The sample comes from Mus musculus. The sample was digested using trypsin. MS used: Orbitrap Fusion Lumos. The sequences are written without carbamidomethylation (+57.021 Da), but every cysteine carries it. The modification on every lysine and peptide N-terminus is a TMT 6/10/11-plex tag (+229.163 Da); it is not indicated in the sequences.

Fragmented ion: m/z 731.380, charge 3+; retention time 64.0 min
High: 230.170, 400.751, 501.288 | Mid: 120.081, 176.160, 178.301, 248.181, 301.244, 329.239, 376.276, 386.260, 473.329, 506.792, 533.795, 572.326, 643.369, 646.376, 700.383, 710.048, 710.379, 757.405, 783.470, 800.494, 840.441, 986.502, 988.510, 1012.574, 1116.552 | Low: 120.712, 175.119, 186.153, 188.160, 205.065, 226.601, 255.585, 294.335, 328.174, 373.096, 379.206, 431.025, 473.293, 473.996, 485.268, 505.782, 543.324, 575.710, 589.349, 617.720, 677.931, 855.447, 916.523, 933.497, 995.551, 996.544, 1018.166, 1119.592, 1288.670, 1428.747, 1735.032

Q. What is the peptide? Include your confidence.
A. VGDAQGM(ox)FEPDGGGRPK (99%)

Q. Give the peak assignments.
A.
  120.081 imm. F
  205.065 internal-GM(ox)
  230.170 tag ion
  301.244 a1
  328.174 internal-GGGR
  329.239 b1
  376.276 y1
  386.260 b2
  400.751 y6++
  473.293 a3
  473.329 y2
  501.288 b3
  506.792 y8++
  572.326 b4
  700.383 b5
  710.048 p-CH4SO+++
  710.379 p-CH4SO+++ iso1
  757.405 b6
  783.470 y6-NH3
  800.494 y6
  840.441 b7-CH4SO
  995.551 y8-NH3
  1012.574 y8
  1116.552 b9-CH4SO
  1428.747 y12-CH4SO

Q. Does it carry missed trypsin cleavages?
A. No.

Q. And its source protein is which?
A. Sodium/calcium exchanger 2 (Slc8a2, Q8K596), residues 487 to 503 (other genes whose proteins hold it: 1).

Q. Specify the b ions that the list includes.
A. b1, b2, b3, b4, b5 and b6.